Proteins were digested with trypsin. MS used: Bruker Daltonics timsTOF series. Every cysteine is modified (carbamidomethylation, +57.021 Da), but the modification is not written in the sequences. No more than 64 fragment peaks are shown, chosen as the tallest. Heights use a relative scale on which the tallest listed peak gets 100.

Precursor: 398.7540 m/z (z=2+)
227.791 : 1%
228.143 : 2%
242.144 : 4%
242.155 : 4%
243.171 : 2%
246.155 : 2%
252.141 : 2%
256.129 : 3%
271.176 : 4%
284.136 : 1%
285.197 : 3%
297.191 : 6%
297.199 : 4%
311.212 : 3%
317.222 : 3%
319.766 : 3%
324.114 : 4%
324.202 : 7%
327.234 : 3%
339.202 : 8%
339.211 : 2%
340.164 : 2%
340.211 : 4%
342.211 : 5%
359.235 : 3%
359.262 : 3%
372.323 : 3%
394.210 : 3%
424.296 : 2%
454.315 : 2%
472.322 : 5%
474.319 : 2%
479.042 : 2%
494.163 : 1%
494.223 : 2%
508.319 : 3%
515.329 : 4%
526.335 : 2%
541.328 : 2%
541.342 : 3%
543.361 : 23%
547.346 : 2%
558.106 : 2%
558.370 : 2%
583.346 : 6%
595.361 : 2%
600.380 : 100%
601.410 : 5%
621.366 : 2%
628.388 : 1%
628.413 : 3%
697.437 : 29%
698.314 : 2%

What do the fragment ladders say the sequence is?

The neutral mass of the precursor (m/z 398.7540, 2+) is 795.493 Da.

y series, read from the C-terminus, starting from water plus a proton (19.018):
y2 246.155: +227.137 = maybe A + R, or L/I + N, or Q + V; order not shown
y3 359.235: +113.080 = L/I
y4 472.322: +113.087 = L/I
y5 543.361: +71.039 = A
y6 600.380: +57.019 = G
y7 697.437: +97.057 = P
MH+ - last y ion: 99.06 = V

Partial sequence: VPGALL(227.137 Da). L is written for L/I.

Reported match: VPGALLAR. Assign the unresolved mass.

227.137: AR, 227.138 by calculation
The whole peptide comes to 795.497 Da, against 795.493 measured.

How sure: firm, 99%
Peak annotations:
y_2-H2O	228.143
y_2	246.155
int(PGAL)	339.202
y_3-NH3	342.211
y_3	359.235
y_4-H2O	454.315
y_4	472.322
y_5-NH3	526.335
y_5	543.361
y_6-NH3	583.346
y_6	600.380
y_7	697.437